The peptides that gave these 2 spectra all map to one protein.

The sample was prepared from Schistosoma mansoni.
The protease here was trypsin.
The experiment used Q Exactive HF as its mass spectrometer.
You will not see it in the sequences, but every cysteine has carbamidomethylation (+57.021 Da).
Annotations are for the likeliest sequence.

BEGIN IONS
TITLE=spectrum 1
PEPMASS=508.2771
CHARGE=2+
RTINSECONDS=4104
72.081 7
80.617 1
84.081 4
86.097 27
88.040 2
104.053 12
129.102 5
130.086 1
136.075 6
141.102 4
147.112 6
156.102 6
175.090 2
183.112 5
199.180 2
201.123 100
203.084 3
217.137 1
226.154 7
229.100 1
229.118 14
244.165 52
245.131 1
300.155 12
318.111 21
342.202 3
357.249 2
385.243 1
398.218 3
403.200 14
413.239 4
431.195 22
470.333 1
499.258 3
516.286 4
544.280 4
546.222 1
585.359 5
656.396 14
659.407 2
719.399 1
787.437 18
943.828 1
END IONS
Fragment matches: 147.11 -> y1 +K | 244.17 -> y2 +P | 357.25 -> y3 +I | 470.33 -> y4 +L | 585.36 -> y5 +D | 656.40 -> y6 +A | 787.44 -> y7 +M | 229.12 -> b2 +DI | 431.20 -> b4 +MA | 546.22 -> b5 +D | 129.10 -> y1-H2O | 130.09 -> y1-NH3 | 226.15 -> y2-H2O | 88.04 -> a1 | 201.12 -> a2 | 403.20 -> a4 | 175.09 -> int. MA-CO | 203.08 -> int. MA | 217.14 -> int. IM-CO | 245.13 -> int. IM | 300.16 -> int. ADL | 318.11 -> int. MAD | 342.20 -> int. DLI | 413.24 -> int. ADLI | 84.08 -> imm. K-NH3 | 86.10 -> imm. L/I | 104.05 -> imm. M
Potential peptides:
1) DIMADLIPK: near certain, 99%

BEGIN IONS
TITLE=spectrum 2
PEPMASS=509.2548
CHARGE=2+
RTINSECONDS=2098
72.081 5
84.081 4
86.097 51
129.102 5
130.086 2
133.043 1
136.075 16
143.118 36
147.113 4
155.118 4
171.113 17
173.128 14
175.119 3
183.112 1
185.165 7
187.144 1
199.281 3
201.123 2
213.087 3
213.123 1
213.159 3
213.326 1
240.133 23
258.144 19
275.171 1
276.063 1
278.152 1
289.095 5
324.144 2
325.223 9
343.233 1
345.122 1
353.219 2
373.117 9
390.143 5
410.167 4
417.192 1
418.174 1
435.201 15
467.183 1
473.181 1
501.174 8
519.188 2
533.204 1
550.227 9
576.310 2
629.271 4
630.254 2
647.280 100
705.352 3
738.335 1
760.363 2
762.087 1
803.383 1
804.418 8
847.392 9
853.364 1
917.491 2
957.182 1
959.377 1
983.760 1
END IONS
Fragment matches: 147.11 -> y1 +K | 275.17 -> y2 +Q | 435.20 -> y3 +C | 550.23 -> y4 +D | 647.28 -> y5 +P | 324.14 -> y5++ | 760.36 -> y6 +I | 847.39 -> y7 +S | 171.11 -> b2 +GL | 258.14 -> b3 +S | 129.10 -> y1-H2O | 130.09 -> y1-NH3 | 417.19 -> y3-H2O | 418.17 -> y3-NH3 | 533.20 -> y4-NH3 | 629.27 -> y5-H2O | 630.25 -> y5-NH3 | 240.13 -> b3-H2O | 353.22 -> b4-H2O | 143.12 -> a2 | 173.13 -> int. LS-CO | 183.11 -> int. LS-H2O | 201.12 -> int. LS | 213.09 -> int. PD | 276.06 -> int. DC | 289.10 -> int. CQ | 373.12 -> int. PDC | 501.17 -> int. PDCQ | 84.08 -> imm. K-NH3 | 86.10 -> imm. L/I | 133.04 -> imm. C(cam)
Potential peptides:
1) GLSIPDCQK: near certain, 99%

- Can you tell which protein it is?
  Citrate synthase (A0A3Q0KVH9).

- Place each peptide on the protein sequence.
  DIMADLIPK (36-44), GLSIPDCQK (96-104).

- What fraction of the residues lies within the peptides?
  Covered residues: 18/470 (4%).